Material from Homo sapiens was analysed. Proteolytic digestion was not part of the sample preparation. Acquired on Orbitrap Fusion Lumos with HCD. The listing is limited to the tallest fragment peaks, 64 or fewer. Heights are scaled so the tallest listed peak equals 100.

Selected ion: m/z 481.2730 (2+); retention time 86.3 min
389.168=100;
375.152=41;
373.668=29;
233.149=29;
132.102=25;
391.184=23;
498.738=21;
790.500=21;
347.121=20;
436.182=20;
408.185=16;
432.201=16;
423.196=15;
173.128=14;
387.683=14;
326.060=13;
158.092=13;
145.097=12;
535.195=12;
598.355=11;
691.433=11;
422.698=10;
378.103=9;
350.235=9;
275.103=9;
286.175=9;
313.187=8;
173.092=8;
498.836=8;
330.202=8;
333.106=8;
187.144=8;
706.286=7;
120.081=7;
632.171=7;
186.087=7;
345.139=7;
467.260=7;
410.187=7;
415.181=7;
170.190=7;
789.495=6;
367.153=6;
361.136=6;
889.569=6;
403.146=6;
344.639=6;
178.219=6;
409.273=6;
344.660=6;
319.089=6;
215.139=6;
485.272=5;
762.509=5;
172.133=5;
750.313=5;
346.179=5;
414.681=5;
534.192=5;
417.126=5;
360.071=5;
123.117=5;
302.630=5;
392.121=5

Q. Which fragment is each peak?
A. 132.10 = y(1), 233.15 = y(2), 173.09 = b(2), 286.18 = b(3), 485.27 = b(5), 598.36 = b(6), 215.14 = y(2)-H2O, 346.18 = y(3)-H2O, 467.26 = b(5)-H2O, 145.10 = a(2)

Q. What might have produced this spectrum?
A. TALAQIMTI
Match confidence: 0.99
Close rivals: -